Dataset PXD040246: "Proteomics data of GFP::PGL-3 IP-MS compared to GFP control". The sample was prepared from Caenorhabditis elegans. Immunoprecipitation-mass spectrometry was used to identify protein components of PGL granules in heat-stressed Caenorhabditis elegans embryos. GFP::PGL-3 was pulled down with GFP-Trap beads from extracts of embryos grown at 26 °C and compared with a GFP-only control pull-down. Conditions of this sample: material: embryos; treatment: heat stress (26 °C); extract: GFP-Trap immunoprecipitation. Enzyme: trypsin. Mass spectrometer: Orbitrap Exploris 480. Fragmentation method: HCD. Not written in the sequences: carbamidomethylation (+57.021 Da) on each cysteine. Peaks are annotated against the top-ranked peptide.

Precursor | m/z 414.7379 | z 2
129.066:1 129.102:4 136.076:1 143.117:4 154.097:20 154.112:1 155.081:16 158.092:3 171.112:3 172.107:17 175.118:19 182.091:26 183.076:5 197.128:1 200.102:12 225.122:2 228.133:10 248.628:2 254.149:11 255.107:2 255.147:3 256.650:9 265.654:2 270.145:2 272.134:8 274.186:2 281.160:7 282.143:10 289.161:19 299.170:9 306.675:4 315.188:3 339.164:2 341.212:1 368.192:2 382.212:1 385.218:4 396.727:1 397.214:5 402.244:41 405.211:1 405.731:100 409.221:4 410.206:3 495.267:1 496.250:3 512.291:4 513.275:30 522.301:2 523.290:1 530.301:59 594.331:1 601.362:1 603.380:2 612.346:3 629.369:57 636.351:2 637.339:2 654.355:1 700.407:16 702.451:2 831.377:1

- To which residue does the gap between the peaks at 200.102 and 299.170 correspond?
  The spacing of 99.068 matches valine (V), whose residue mass is 99.068.

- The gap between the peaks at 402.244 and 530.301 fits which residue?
  The observed gap, 128.057, agrees with the residue mass of glutamine (Q), 128.059.

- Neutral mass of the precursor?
  A neutral mass of 827.461 Da follows from (m/z − 1.00728) × 2.

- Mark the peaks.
  405.731 = prec-H2O^2 | 530.301 = y4 | 629.369 = y5 | 402.244 = y3 | 513.275 = y4-NH3 | 182.091 = b2-H2O | 175.118 = y1 | 289.161 = y2 | 172.107 = a2 | 700.407 = y6 | 200.102 = b2 | 282.143 = b3-NH3 | 228.133 = internal VQ | 299.170 = b3 | 272.134 = y2-NH3 | 281.160 = b3-H2O | 183.076 = b2-NH3 | 306.675 = y5-NH3^2 | 409.221 = b4-H2O | 512.291 = y4-H2O | 143.117 = internal AV-CO | 385.218 = y3-NH3 | 315.188 = y5^2 | 171.112 = internal AV | 158.092 = y1-NH3 | 612.346 = y5-NH3 | 410.206 = b4-NH3 | 522.301 = b5-H2O | 265.654 = y4^2 | 654.355 = b6 | 523.290 = b5-NH3

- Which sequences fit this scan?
  QAVQLNR (firm)

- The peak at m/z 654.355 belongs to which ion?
  m/z 654.355, ion b6, the first 6 residues (QAVQLN), charge 1+.

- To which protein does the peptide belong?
  Protein transport protein Sec24C (sec-24.1, Q19371), residues 883 to 889.

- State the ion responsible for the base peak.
  Assignment for m/z 405.731: prec-H2O^2, i.e. the whole peptide after loss of water.

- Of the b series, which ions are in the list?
  b2, b3 and b6.